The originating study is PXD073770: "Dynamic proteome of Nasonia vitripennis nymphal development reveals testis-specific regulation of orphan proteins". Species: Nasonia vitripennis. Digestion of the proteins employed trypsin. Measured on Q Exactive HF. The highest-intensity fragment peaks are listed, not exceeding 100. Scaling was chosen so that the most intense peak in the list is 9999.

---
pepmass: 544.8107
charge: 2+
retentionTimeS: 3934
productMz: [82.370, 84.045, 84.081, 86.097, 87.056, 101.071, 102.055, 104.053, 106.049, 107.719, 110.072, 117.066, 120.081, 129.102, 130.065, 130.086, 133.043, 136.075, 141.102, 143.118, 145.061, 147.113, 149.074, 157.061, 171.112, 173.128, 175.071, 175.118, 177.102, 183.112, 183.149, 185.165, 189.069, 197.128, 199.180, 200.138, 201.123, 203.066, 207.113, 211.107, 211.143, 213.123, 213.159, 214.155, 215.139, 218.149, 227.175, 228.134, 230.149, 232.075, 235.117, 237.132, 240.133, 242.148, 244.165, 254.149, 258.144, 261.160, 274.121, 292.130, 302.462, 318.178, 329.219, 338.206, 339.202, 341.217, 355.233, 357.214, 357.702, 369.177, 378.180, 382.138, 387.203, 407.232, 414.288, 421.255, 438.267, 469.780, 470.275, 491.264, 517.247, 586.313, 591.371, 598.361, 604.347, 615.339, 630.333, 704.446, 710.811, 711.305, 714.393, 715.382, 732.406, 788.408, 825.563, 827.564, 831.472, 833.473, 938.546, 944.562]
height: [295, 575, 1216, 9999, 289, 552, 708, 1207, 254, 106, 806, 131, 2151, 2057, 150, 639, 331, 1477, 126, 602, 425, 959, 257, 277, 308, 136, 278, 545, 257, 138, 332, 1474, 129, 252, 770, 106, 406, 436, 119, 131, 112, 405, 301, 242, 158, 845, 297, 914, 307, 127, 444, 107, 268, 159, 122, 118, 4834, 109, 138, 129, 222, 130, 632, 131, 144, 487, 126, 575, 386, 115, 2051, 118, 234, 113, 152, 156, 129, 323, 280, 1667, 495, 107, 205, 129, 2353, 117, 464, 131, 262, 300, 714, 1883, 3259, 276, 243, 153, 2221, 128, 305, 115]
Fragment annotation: y1 147.113; y2 218.149; y3 378.180; y4 491.264; y5 604.347; y6 732.406; y7 831.472; y8 944.562; b2 145.061; b3 258.144; b4 357.214; b6 598.361; y1-H2O 129.102; y1-NH3 130.086; y2-H2O 200.138; y2-NH3 201.123; y6-NH3 715.382; b3-H2O 240.133; b4-H2O 339.202; a2 117.066; a3 230.149; a4 329.219; GL-CO internal 143.118; GL internal 171.112; LV-CO internal 185.165; LL-CO internal 199.180; LV internal 213.159; QL-CO internal 214.155; LL internal 227.175; VQ internal 228.134; C[Carbamidomethyl]A internal 232.075; QL internal 242.148; LC[Carbamidomethyl] internal 274.121; LVQ internal 341.217; QLL internal 355.233; LLC[Carbamidomethyl] internal 387.203; immonium Q-NH3 84.045; immonium K-NH3 84.081; immonium L/I 86.097; immonium Q 101.071; immonium C(cam) 133.043
Likeliest peptide: SGLVQLLC[Carbamidomethyl]AK
Confidence in the match: 0.99
Modified residues: carbamidomethylation on C8; Mass error: +0.8 ppm; Backbone bonds with an ion: 8 of 9; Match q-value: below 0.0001; Protein match: Protein transport protein Sec24C (100116665, A0A7M7H476); Location: 624-633; Precursor neutral mass: 1087.607 Da